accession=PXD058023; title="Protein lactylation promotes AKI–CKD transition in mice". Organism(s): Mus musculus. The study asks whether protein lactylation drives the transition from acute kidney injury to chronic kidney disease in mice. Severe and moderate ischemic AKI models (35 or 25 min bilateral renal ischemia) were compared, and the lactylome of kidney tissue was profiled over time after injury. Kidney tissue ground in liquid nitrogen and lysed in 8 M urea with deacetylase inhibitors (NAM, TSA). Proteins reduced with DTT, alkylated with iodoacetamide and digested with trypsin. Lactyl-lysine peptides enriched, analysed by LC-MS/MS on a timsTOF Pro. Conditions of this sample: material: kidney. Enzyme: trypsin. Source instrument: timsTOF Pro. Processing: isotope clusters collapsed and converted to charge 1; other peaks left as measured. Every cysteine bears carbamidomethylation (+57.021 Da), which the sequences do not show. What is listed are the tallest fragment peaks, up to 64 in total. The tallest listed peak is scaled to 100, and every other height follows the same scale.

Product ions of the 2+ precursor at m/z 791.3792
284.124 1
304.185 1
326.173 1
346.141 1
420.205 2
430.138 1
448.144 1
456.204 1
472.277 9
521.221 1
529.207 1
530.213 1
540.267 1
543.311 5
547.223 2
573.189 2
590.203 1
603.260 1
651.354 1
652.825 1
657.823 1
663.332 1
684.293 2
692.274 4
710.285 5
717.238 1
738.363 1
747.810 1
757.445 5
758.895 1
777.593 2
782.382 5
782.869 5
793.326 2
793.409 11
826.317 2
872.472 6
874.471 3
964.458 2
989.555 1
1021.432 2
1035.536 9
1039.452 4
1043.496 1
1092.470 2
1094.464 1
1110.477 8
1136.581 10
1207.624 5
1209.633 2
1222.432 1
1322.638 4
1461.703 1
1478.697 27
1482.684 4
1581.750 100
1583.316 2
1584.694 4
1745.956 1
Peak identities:
472.277  y4
543.311  y5
757.445  y6
872.472  y7
1035.536  y8
1136.581  y9
1207.624  y10
1322.638  y11
1482.684  y12
547.223  b5
710.285  b6
1039.452  b8
1110.477  b9
652.825  y11-H2O++
529.207  b5-H2O
692.274  b6-H2O
1021.432  b8-H2O
1092.470  b9-H2O
782.382  precursor-H2O++
782.869  precursor-NH3++
1581.750  precursor
326.173  PVE internal
Putative peptide: VCDATYDK[hydroxyisobutyryl]APVEK (probable)
Modified residues: hydroxyisobutyrylation on K8; Chemical formula: C68H108N16O25S; Bond coverage: 9 of 12; Protein: Protein tyrosine phosphatase type IVA 2 (Ptp4a2, O70274); Species: Mus musculus; Order not fixed by the main ion series: P10-K13